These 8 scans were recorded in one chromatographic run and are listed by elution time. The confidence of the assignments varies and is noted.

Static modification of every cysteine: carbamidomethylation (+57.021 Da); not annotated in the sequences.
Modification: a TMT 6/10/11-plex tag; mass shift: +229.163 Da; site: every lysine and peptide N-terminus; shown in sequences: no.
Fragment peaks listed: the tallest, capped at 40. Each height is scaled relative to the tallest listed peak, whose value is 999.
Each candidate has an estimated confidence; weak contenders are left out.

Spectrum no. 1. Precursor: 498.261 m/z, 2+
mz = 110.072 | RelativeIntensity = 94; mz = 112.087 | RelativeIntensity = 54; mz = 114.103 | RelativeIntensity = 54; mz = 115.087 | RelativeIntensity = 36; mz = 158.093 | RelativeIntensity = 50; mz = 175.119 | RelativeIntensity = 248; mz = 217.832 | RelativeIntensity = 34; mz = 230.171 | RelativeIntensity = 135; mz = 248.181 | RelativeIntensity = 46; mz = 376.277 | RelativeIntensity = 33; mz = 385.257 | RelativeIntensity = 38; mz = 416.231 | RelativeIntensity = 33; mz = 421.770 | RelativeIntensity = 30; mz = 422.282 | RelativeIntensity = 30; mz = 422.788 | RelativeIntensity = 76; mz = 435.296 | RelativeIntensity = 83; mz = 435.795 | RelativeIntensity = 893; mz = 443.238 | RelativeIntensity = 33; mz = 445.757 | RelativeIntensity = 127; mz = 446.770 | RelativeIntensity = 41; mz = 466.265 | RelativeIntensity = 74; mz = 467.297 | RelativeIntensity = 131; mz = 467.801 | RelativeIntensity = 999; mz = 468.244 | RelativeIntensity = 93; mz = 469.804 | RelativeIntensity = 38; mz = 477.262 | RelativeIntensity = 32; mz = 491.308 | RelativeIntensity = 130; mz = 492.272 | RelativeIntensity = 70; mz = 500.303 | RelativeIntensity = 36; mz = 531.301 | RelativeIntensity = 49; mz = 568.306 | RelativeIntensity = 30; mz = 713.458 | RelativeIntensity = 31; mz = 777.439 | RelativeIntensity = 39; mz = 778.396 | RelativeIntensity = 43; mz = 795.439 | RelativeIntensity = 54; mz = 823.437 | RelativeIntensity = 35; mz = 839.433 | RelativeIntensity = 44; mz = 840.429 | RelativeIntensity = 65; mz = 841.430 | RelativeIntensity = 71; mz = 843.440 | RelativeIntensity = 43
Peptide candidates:
* FQGSDGR, unlikely, 25%
Annotated peaks: 112.087 imm R-NH3 | 158.093 y1-NH3 | 175.119 y1 | 230.171 whole tag

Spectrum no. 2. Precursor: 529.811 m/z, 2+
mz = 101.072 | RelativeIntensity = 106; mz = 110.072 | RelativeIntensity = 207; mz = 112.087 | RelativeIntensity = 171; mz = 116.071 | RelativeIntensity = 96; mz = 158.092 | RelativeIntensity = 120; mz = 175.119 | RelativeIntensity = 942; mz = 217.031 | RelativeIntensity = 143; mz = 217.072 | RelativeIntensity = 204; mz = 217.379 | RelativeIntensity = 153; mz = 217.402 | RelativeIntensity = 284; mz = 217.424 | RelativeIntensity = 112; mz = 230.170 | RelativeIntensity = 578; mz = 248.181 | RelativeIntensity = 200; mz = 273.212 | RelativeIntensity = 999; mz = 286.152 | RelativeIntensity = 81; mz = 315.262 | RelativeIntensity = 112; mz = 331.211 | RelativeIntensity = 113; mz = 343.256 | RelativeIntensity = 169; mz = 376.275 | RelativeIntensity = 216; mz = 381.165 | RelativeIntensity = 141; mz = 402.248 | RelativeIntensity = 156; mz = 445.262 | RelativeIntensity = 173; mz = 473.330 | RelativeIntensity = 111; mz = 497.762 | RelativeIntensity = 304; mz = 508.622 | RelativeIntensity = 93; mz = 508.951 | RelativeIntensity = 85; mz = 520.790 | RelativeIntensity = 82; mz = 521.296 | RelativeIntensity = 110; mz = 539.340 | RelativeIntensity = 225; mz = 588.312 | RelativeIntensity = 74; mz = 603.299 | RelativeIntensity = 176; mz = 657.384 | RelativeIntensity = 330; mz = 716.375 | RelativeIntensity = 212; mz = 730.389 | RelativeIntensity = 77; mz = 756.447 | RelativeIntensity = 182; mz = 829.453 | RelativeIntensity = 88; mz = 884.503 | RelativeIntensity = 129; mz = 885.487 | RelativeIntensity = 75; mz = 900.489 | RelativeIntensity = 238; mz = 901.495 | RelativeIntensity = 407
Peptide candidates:
* LQGEVQR, likely, 80%
Annotated peaks: 101.072 imm Q | 112.087 imm R-NH3 | 158.092 y1-NH3 | 175.119 y1 | 230.170 whole tag | 286.152 y2-NH3 | 315.262 a1 | 343.256 b1 | 402.248 y3 | 521.296 prec-NH3++ | 588.312 y5 | 657.384 b4 | 716.375 y6 | 756.447 b5 | 884.503 b6

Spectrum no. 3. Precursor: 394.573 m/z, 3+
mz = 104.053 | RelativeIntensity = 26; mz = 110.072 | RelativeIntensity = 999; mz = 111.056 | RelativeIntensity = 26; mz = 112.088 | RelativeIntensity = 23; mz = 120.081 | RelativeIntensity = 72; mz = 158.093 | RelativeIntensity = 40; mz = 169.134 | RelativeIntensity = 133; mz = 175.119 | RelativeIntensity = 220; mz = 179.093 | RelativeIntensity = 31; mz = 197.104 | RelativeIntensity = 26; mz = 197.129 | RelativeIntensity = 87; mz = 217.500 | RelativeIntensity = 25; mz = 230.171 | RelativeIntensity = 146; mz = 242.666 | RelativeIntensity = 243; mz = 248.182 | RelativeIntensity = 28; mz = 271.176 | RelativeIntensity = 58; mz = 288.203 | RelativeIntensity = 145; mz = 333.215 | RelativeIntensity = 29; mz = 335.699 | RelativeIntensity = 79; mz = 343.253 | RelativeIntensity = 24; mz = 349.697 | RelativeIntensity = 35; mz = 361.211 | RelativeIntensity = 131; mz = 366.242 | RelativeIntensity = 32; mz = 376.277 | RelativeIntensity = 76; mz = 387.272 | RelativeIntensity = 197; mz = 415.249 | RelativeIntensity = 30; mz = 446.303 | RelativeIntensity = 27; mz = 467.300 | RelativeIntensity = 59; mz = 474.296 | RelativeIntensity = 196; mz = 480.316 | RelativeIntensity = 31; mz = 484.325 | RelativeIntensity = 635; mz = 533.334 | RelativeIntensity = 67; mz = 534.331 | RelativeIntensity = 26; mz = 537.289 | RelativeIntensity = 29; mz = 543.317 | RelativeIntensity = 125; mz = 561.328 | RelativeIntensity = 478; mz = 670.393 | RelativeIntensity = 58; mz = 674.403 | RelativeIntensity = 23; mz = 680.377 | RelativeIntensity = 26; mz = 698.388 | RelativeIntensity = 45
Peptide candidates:
* MLSSSAK, unlikely, 30%
Annotated peaks: 104.053 imm M | 230.171 whole tag | 333.215 a1 | 361.211 b1 | 376.277 y1 | 446.303 a2 | 474.296 b2 | 533.334 a3 | 543.317 b3-H2O | 561.328 b3

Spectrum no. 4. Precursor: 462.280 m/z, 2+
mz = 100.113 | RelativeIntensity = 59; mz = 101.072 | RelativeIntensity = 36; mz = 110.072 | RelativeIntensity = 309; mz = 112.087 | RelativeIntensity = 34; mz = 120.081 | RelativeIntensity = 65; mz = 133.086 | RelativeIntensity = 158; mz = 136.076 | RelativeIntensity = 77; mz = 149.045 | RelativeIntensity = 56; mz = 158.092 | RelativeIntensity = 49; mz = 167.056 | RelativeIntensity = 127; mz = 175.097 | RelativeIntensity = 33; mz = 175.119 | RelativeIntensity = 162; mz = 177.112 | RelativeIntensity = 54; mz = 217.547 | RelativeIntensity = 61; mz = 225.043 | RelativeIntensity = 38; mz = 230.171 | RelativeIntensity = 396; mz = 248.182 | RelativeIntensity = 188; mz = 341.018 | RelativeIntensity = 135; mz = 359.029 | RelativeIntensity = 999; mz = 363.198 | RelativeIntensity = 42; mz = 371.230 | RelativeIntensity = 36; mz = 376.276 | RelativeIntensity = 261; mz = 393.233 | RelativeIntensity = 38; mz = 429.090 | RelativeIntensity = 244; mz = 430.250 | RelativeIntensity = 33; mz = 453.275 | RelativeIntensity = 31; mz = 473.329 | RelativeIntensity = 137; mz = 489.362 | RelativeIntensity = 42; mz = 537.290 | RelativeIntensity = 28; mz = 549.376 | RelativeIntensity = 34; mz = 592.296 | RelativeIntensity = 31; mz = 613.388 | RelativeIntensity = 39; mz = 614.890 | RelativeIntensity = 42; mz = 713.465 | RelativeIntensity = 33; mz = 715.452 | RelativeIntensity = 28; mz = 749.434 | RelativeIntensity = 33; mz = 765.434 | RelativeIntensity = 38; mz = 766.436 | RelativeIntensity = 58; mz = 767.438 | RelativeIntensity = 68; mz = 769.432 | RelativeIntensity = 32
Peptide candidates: no peptide assigned

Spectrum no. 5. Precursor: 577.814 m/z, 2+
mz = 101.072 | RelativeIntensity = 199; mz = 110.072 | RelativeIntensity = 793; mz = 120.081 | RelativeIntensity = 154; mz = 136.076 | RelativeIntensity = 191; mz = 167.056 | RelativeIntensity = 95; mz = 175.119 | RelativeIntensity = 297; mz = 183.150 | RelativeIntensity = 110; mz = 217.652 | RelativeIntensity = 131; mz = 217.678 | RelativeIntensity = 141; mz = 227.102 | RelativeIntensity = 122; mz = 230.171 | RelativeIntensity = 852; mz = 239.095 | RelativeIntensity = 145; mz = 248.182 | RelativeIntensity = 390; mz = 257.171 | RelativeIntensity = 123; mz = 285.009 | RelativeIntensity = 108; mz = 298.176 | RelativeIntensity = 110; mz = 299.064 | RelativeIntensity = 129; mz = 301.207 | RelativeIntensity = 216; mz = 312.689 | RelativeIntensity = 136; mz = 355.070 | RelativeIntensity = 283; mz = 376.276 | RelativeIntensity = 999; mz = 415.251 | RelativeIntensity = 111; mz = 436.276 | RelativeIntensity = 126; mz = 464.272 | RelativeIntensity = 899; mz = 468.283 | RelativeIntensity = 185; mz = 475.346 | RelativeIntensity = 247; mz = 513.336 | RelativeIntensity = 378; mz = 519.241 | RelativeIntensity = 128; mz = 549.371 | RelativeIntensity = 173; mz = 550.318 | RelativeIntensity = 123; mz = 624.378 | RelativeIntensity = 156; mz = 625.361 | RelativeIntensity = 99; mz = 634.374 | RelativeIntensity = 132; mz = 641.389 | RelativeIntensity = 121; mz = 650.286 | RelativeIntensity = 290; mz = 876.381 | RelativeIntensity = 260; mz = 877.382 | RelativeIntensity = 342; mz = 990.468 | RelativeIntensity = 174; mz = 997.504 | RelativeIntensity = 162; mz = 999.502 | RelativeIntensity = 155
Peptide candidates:
* FSGIVCSR, possible, 45%
Annotated peaks: 120.081 imm F | 175.119 y1 | 230.171 whole tag | 436.276 a2 | 464.272 b2 | 634.374 b4

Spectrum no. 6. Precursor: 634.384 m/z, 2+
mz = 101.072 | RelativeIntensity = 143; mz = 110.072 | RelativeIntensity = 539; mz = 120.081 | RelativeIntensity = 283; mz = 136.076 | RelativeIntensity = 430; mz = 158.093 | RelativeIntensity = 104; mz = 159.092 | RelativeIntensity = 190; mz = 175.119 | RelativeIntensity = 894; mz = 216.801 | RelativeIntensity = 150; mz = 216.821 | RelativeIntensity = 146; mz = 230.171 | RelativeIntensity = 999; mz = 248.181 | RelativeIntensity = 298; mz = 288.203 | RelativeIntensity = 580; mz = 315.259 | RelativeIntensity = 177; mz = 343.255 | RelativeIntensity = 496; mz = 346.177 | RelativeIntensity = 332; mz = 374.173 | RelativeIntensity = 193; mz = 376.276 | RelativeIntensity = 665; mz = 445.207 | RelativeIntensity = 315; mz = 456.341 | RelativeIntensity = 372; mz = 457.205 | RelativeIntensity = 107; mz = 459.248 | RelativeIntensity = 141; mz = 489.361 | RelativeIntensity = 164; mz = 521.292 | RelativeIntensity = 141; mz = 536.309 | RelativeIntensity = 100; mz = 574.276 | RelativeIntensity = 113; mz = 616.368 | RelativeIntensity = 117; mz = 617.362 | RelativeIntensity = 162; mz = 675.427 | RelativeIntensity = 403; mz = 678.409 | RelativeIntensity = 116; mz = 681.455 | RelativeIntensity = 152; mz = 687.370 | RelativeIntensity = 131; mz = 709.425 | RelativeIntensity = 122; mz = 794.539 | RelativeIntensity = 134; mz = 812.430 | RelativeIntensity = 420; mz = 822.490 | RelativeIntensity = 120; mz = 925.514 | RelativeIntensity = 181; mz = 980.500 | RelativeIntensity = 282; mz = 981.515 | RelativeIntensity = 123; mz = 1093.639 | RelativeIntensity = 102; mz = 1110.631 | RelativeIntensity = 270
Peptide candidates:
* LLPQLPSDR, probable, 85%
Annotated peaks: 101.072 imm Q | 158.093 y1-NH3 | 175.119 y1 | 230.171 whole tag | 315.259 a1 | 343.255 b1 | 456.341 b2 | 457.205 y4-NH3 | 681.455 b4 | 794.539 b5 | 812.430 y7 | 925.514 y8 | 1093.639 b8

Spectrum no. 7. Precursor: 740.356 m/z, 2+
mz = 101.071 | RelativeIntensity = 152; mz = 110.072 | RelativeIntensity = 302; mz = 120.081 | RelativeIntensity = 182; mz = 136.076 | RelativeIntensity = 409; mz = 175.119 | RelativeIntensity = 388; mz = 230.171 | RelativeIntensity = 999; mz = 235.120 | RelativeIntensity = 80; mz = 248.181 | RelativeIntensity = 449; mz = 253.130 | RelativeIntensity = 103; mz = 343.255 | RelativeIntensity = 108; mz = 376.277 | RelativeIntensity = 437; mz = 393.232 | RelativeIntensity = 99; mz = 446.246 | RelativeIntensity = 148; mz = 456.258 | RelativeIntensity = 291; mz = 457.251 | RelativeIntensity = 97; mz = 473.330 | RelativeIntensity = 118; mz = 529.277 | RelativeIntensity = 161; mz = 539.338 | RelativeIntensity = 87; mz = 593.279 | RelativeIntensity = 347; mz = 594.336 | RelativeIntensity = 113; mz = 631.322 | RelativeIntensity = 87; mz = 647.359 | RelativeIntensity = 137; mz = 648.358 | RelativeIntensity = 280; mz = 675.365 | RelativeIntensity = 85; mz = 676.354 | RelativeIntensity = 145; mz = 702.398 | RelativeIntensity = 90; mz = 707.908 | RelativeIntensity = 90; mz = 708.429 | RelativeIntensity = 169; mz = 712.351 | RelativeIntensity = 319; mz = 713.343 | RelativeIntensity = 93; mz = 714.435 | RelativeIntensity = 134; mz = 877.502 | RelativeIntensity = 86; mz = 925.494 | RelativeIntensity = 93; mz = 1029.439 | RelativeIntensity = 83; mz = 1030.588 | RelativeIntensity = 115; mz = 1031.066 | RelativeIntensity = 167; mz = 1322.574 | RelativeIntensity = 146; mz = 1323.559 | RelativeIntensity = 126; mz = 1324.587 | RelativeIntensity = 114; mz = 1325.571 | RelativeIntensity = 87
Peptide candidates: unassigned

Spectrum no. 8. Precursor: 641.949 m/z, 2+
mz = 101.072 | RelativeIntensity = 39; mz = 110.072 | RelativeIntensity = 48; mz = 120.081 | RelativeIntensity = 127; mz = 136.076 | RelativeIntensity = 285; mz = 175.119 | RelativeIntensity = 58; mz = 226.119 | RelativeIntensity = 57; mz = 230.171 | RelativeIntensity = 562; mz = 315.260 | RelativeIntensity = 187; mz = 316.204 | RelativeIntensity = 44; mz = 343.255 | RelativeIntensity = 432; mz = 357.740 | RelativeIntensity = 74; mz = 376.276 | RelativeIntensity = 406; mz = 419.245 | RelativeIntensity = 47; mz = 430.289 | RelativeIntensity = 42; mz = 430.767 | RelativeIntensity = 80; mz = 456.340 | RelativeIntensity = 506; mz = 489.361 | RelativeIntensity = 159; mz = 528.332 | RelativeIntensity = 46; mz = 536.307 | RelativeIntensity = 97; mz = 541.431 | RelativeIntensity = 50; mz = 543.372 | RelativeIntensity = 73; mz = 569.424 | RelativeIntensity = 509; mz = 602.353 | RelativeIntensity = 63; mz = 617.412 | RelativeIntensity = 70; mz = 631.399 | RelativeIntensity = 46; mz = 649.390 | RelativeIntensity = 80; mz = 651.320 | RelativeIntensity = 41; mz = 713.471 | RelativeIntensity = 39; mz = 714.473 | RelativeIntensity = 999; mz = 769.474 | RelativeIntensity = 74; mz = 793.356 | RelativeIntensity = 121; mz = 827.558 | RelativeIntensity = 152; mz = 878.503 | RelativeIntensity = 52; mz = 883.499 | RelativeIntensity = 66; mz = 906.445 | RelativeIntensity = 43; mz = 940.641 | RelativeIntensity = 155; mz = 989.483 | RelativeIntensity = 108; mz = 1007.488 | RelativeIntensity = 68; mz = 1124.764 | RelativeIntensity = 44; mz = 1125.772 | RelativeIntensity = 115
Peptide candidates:
* LLLPQLK, possible, 55%
* IIIPQLK, unlikely, 35%
Leucine and isoleucine cannot be told apart here.
Annotated peaks (first sequence): 101.072 imm Q | 226.119 PQ internal | 230.171 whole tag | 315.260 a1 | 343.255 b1 | 357.740 y4++ | 376.276 y1 | 456.340 b2 | 489.361 y2 | 541.431 a3 | 569.424 b3 | 714.473 y4 | 827.558 y5 | 940.641 y6

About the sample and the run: Taxon: Rattus norvegicus. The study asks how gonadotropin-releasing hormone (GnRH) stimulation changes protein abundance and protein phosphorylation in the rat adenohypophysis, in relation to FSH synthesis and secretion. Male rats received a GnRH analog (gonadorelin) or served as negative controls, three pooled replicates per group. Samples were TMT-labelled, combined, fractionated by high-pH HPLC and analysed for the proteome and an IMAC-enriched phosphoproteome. Digestion was done with trypsin. Fragmentation: HCD; instrument: Q Exactive HF.